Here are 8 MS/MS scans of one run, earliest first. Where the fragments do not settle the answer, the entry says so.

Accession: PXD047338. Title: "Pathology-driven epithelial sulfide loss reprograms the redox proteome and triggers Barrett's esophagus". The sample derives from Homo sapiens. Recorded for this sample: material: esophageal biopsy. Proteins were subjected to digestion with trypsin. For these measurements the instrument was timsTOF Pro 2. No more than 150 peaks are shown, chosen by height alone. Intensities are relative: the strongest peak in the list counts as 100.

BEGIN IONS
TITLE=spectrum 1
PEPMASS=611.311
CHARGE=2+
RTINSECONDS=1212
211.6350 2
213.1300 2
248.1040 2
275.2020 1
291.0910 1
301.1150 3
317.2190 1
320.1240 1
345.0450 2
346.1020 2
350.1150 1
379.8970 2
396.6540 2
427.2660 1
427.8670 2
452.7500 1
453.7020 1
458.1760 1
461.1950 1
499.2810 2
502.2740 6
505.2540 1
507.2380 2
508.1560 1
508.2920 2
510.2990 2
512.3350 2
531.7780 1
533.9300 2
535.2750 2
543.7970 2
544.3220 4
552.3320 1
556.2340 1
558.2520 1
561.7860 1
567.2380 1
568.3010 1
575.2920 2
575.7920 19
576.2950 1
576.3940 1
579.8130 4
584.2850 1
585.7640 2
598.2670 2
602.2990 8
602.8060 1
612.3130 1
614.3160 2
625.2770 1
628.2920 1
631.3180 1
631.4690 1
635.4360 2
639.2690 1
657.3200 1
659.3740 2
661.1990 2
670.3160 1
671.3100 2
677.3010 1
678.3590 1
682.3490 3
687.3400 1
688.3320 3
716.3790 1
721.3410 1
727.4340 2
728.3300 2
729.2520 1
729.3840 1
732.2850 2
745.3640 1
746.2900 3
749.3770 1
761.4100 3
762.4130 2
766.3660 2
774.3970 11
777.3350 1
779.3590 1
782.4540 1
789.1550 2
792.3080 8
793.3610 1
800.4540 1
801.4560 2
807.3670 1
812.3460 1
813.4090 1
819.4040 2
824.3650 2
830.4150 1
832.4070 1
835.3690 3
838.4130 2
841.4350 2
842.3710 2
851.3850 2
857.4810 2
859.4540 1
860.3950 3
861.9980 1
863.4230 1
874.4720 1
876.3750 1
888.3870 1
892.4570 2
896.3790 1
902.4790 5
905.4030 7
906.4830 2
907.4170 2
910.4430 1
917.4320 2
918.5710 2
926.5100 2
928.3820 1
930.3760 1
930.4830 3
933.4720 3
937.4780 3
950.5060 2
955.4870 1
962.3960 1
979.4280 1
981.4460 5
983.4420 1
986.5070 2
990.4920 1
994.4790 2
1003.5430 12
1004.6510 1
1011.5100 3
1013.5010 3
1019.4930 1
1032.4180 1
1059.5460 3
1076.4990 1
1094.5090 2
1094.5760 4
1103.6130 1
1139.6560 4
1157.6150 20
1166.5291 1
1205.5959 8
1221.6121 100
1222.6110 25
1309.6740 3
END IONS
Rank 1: AM[Oxidation]TKDN[Deamidated]NLLGK (0.50) or AM[Oxidation]TKDNN[Deamidated]LLGK (0.45)
Too few site-determining ions to place the modification firmly.
Ion assignments (first sequence): 317.22 is y3, 659.37 is y6, 774.40 is y7, 1003.54 is y9, 502.27 is y9++, 575.79 is y10++, 320.12 is b3, 792.31 is b7, 905.40 is b8, 986.51 is y9-NH3, 888.39 is b8-NH3, 1011.51 is b10-CH4SO, 602.30 is precursor-H2O++, 1221.61 is precursor, 576.30 is y10++ isotope, 602.81 is precursor-H2O++ isotope, 1222.61 is precursor isotope

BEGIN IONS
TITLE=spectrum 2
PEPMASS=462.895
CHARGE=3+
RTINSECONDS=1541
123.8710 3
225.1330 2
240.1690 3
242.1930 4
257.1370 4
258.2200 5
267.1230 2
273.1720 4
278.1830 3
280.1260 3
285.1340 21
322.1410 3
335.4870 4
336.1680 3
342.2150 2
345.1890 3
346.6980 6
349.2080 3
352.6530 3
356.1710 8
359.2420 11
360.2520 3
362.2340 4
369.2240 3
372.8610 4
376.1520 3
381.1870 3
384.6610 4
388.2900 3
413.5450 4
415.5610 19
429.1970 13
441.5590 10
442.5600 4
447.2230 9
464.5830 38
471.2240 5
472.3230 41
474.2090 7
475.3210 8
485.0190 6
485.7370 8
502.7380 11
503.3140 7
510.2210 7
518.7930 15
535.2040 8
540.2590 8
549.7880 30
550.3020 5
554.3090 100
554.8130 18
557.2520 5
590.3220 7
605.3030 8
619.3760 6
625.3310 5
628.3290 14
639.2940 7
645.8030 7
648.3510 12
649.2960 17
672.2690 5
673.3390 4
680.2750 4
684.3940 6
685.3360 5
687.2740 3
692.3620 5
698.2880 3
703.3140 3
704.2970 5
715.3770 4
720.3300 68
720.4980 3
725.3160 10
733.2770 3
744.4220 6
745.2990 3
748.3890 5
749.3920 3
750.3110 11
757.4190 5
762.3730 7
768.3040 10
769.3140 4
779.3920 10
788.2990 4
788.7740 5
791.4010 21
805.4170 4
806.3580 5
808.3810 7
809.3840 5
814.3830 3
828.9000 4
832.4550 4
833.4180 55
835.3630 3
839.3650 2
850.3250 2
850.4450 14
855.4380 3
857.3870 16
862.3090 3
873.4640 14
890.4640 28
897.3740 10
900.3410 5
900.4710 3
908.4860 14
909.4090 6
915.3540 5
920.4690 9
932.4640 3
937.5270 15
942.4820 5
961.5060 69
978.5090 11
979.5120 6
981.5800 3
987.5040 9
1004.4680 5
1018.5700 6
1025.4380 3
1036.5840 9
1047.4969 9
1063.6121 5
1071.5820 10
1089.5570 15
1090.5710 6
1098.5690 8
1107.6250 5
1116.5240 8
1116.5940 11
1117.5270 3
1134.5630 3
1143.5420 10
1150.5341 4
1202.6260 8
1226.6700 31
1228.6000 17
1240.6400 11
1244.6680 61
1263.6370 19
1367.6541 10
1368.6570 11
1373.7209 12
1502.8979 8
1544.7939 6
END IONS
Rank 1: no reliable match

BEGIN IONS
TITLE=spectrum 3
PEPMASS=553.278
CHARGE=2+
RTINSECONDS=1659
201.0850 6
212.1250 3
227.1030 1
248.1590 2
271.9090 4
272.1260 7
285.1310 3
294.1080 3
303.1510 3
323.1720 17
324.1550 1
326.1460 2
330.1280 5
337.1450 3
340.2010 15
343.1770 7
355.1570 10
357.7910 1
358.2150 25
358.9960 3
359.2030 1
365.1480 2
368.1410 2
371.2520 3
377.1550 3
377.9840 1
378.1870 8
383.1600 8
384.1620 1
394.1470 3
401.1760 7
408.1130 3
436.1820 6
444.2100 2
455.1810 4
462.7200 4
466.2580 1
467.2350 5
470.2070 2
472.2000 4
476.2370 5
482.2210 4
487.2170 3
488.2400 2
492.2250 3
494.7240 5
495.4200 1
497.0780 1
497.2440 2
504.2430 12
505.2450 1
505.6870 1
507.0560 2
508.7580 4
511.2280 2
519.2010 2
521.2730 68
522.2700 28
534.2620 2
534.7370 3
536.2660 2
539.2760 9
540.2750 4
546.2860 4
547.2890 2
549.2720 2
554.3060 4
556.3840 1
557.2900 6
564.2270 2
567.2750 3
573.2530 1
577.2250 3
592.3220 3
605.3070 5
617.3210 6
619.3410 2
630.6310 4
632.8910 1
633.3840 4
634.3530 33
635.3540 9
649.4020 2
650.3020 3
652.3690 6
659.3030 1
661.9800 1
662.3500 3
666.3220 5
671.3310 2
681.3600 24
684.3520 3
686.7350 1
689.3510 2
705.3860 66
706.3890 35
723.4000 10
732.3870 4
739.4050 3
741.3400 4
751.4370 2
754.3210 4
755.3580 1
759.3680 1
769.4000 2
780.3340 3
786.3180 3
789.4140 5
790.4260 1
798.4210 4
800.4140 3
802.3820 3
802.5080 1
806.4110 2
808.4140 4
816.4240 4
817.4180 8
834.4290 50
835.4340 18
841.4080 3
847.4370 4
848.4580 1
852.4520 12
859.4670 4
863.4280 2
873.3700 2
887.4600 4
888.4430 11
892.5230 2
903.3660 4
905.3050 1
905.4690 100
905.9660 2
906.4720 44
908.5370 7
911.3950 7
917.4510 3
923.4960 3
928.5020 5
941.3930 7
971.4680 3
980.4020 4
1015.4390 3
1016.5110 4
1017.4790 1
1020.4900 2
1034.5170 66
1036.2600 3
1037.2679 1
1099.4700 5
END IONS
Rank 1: AEAEALYQT[Dehydrated]K (0.80)
Ion assignments: 358.22 is y3, 521.27 is y4, 634.35 is y5, 705.39 is y6, 834.43 is y7, 905.47 is y8, 1034.52 is y9, 201.09 is b2, 272.13 is b3, 472.20 is b5, 340.20 is y3-H2O, 504.24 is y4-NH3, 617.32 is y5-NH3, 816.42 is y7-H2O, 817.42 is y7-NH3, 887.46 is y8-H2O, 888.44 is y8-NH3, 1016.51 is y9-H2O, 1017.48 is y9-NH3, 508.76 is y9-H2O++, 383.16 is b4-H2O, 567.28 is b6-H2O, 444.21 is a5, 330.13 is int. EAE, 384.16 is b4-H2O isotope, 505.25 is y4-NH3 isotope, 635.35 is y5 isotope, 706.39 is y6 isotope, 835.43 is y7 isotope, 906.47 is y8 isotope

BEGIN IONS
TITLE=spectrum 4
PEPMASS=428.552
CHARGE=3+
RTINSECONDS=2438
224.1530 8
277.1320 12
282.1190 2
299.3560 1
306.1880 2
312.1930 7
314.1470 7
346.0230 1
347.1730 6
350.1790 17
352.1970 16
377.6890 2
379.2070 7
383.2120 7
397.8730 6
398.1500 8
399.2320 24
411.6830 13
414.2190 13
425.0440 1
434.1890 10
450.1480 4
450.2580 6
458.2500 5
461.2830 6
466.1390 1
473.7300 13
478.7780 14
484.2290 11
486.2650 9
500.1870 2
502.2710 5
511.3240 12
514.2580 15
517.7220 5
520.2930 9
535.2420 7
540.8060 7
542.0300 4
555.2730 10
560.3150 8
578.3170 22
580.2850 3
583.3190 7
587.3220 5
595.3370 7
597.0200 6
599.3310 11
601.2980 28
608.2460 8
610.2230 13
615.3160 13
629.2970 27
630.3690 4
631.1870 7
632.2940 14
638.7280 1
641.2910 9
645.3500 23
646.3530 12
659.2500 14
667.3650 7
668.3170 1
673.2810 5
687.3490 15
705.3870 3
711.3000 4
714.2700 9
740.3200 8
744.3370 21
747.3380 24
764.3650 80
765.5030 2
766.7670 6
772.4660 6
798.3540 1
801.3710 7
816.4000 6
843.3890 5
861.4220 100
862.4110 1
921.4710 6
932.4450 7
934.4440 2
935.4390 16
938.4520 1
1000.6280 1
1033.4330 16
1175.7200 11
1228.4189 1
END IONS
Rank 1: THLAPYSDE[Dehydrated]LR (0.65) or THLAPYSD[Dehydrated]ELR (0.20)
Too few site-determining ions to place the modification firmly.
Ion assignments (first sequence): 399.23 is y3, 514.26 is y4, 601.30 is y5, 764.37 is y6, 861.42 is y7, 932.45 is y8, 352.20 is b3, 520.29 is b5, 555.27 is b10++, 747.34 is y6-NH3, 843.39 is y7-H2O, 502.27 is b5-H2O

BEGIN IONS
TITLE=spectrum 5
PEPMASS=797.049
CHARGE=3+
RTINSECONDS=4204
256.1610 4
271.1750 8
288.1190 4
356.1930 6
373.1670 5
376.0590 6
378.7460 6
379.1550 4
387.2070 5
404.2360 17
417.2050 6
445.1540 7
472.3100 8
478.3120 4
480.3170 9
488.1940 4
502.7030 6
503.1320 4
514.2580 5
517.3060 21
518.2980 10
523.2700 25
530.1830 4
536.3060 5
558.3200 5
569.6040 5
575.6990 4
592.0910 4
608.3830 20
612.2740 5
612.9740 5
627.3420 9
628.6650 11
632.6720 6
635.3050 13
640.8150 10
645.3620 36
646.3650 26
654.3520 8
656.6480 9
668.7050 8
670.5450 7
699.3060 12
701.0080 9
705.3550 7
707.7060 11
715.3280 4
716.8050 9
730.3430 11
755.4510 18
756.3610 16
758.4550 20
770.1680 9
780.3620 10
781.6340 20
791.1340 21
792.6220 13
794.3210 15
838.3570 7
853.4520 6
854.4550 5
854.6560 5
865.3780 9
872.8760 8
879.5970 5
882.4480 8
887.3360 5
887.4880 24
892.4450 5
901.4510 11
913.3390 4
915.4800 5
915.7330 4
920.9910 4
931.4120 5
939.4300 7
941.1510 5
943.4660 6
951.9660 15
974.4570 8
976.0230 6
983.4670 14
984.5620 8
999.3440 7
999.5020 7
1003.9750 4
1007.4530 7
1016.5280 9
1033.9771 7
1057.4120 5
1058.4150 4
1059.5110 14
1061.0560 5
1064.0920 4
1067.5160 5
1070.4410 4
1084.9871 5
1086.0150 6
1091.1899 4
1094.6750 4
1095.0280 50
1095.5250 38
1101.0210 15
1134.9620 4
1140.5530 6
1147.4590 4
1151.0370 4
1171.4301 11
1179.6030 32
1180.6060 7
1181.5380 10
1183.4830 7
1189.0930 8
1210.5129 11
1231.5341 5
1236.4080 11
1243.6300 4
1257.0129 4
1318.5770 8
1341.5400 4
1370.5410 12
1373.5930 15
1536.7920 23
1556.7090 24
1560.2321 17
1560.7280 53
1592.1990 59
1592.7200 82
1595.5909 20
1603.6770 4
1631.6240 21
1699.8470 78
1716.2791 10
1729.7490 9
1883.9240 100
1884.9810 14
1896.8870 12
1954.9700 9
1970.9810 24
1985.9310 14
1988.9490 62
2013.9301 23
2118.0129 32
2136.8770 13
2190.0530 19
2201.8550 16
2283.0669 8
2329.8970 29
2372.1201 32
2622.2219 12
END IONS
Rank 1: AEAESW[Oxidation]YQTKYEELQITAGR (0.50)
Ion assignments: 517.31 is y5, 645.36 is y6, 758.46 is y7, 887.49 is y8, 1016.53 is y9, 1179.60 is y10, 654.35 is y11++, 1536.79 is y13, 1699.85 is y14, 1988.95 is y16, 2118.01 is y17, 1059.51 is y17++, 1095.03 is y18++, 488.19 is b5, 1210.51 is b10, 1373.59 is b11, 872.88 is b14++, 1985.93 is b16, 627.34 is y6-H2O, 999.50 is y9-NH3, 1883.92 is y15-H2O, 1970.98 is y16-H2O, 1086.02 is y18-H2O++, 1151.04 is y19-NH3++, 288.12 is int. AES, 646.37 is y6 isotope, 1095.53 is y18++ isotope, 1180.61 is y10 isotope

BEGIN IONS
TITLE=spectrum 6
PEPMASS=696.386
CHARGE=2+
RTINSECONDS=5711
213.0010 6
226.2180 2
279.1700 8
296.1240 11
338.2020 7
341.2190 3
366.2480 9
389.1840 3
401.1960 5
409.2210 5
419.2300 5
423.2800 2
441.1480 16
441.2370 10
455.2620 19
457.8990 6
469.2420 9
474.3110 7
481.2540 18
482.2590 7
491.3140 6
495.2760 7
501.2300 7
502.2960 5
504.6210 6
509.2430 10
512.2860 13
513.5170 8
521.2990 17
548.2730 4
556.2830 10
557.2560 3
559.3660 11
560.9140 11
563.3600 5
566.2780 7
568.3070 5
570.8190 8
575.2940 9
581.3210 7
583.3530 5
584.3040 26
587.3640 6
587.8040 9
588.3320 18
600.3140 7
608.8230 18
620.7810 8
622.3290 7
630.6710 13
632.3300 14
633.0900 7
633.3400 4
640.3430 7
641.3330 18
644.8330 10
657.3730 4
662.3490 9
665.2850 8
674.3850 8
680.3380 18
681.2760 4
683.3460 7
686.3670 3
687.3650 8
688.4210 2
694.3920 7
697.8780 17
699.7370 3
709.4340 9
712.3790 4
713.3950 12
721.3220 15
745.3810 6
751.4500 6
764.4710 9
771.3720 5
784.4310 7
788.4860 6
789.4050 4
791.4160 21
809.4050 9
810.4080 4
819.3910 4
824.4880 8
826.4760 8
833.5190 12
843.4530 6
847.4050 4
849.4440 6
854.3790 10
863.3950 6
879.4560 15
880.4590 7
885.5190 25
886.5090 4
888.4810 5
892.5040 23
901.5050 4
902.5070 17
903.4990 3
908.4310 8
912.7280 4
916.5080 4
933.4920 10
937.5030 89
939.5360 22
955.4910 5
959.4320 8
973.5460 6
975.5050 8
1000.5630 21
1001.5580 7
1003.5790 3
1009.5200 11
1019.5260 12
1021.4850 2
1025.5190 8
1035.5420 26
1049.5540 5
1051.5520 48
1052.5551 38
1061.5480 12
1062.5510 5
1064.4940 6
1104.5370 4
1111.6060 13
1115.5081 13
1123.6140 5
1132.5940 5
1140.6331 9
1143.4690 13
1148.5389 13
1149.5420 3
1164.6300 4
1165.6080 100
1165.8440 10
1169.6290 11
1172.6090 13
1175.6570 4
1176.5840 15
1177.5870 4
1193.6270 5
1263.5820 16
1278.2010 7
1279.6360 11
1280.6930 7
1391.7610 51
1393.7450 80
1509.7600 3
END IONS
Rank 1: none found

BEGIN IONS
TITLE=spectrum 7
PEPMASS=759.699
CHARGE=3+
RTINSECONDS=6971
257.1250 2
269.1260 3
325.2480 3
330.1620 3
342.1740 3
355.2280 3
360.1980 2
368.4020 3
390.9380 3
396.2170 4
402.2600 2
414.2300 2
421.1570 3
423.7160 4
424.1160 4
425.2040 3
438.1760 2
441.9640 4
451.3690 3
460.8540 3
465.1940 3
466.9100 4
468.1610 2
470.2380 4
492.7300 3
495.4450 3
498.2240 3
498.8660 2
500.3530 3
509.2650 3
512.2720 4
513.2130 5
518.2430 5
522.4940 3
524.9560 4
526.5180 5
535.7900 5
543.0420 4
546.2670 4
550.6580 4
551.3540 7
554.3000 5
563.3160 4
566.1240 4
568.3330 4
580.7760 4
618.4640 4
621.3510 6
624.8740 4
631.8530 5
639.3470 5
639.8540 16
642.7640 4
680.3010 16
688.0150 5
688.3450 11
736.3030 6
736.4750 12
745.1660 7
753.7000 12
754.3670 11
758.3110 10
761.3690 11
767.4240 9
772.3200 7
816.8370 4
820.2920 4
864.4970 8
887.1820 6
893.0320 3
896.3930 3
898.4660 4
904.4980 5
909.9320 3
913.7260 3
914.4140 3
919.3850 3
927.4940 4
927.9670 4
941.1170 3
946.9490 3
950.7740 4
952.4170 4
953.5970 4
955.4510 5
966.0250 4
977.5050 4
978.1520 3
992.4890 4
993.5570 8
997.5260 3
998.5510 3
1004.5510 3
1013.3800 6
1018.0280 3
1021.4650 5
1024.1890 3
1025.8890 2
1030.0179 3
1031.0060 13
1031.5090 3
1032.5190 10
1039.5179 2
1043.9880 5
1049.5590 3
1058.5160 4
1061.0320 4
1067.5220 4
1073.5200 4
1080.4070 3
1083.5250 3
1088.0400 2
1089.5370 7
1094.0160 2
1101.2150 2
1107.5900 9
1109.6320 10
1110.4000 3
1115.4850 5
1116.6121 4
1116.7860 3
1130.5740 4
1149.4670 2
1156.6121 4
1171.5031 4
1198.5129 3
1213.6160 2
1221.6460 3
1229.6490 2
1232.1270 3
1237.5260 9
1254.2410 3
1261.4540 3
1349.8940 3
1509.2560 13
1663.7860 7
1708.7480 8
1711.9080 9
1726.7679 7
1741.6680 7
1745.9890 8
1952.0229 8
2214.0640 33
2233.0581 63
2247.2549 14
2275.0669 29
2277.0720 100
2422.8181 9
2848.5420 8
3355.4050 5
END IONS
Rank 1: TDLEM[Oxidation]QIEGLNEELAYLKK plus an aluminium ion in place of three protons (+23.958 Da), site not determined (0.40)
Ion assignments: 551.35 is y4, 864.50 is y7, 993.56 is y8, 1107.59 is y9, 554.30 is y9++, 639.35 is y11++, 909.93 is y15++, 1031.01 is y17++, 330.16 is b3, 1726.77 is b15, 1708.75 is b15-H2O, 753.70 is precursor-H2O+++, 2277.07 is precursor, 1031.51 is y17++ isotope

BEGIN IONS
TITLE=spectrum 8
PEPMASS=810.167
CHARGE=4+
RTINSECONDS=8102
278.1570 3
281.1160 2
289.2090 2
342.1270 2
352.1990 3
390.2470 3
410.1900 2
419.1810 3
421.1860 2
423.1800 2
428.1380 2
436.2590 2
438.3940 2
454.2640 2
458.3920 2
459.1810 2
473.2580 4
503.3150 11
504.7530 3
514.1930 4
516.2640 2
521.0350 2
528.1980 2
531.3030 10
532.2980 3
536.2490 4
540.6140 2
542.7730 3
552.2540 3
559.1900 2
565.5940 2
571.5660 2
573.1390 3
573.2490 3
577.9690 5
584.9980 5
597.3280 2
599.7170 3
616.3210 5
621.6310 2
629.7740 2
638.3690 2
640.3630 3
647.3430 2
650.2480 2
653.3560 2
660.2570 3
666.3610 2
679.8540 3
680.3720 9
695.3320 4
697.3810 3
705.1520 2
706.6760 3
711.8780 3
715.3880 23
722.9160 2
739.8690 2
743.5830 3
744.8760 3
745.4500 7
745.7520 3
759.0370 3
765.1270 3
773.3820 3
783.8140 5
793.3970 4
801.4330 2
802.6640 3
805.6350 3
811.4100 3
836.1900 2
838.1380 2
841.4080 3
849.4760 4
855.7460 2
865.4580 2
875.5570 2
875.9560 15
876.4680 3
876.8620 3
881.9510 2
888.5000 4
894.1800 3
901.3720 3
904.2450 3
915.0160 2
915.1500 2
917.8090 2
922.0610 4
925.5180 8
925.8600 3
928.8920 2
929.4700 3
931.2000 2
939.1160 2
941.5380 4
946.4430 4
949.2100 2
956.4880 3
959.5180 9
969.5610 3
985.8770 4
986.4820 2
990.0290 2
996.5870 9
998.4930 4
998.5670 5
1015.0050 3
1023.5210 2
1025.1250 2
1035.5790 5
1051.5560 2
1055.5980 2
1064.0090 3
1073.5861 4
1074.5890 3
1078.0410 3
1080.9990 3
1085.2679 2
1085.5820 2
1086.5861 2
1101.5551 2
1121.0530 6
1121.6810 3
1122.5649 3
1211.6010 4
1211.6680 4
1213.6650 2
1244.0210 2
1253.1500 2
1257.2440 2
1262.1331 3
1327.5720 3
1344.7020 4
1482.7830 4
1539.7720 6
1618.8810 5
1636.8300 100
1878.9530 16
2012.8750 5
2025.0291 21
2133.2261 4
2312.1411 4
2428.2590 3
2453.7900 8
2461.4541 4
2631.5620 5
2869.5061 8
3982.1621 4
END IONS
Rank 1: RVFQPSPLASQFELPGDFFNLTAEEIKR at M+1 (0.50) or RVFQPSPLASQ[Deamidated]FELPGDFFNLTAEEIKR (0.25)
The 1 Da shift has two readings: isotope or deamidation.
Ion assignments (first sequence): 1073.59 is y9, 1482.78 is y12, 1539.77 is y13, 1636.83 is y14, 1878.95 is y16, 1121.05 is y19++, 2312.14 is y20, 531.30 is b4, 715.39 is b6, 925.52 is b8, 1211.67 is b11, 679.85 is b12++, 941.54 is y8-H2O, 1055.60 is y9-H2O, 1253.15 is y22-NH3++, 1344.70 is y24-H2O++, 697.38 is b6-H2O, 454.26 is b8-H2O++, 597.33 is b11-H2O++, 1074.59 is y9 isotope